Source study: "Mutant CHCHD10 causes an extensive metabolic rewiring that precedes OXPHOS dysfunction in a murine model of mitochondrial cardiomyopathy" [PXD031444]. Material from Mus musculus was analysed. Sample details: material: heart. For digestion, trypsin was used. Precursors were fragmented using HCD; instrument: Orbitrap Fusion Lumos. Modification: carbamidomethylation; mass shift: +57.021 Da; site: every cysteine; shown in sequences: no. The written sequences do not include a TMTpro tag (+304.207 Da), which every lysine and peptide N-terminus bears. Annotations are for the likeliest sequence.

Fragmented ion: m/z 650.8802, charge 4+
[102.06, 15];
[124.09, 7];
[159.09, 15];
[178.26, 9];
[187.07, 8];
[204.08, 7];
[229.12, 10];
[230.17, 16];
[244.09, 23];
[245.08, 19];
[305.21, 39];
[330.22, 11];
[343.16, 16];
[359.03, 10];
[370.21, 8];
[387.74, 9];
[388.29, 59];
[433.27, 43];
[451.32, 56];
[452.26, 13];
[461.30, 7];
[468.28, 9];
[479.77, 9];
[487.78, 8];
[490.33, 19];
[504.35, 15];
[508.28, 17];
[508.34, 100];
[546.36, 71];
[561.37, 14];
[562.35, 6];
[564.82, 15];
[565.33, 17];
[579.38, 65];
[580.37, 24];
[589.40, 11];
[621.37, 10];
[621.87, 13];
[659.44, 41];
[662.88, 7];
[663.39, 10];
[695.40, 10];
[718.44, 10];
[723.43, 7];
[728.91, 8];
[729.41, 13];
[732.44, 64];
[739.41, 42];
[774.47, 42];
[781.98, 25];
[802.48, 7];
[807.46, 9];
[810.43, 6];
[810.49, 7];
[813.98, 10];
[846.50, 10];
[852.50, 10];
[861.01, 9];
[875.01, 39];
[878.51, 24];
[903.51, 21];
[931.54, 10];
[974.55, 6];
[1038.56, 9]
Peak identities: [(451.32, "y1+ +K"), (508.34, "y2+ +G"), (579.38, "y3+ +A"), (739.41, "y4+ +C"), (370.21, "y4++"), (852.50, "y5+ +L"), (1038.56, "y7+ +GE"), (813.98, "y10++ +GKV"), (433.27, "b1+ +Q"), (546.36, "b2+ +I"), (659.44, "b3+ +L"), (774.47, "b4+ +D"), (903.51, "b5+ +E"), (974.55, "b6+ +A"), (732.44, "b8++ +GK"), (781.98, "b9++ +V"), (810.49, "b10++ +G"), (875.01, "b11++ +E"), (931.54, "b12++ +L"), (490.33, "y2-H2O+"), (561.37, "y3-H2O+"), (562.35, "y3-NH3+"), (723.43, "b8-H2O++"), (187.07, "internal GE"), (229.12, "internal LD"), (245.08, "internal DE"), (589.40, "internal GKV"), (718.44, "internal KVGE"), (102.06, "imm(E)"), (305.21, "cleaved tag")]
Peptide: QILDEAGKVGELCAGK
Certainty: 0.99
Elemental formula: C95[13C]21H197N23[15N]6O34S
Share of listed intensity explained: 65%
Cleavages seen: 14 of 15
Protein: Vinculin (Vcl, Q64727)
Protein positions: 301-316
Observed mass: 2599.492 Da
Order taken from the database: G7-K8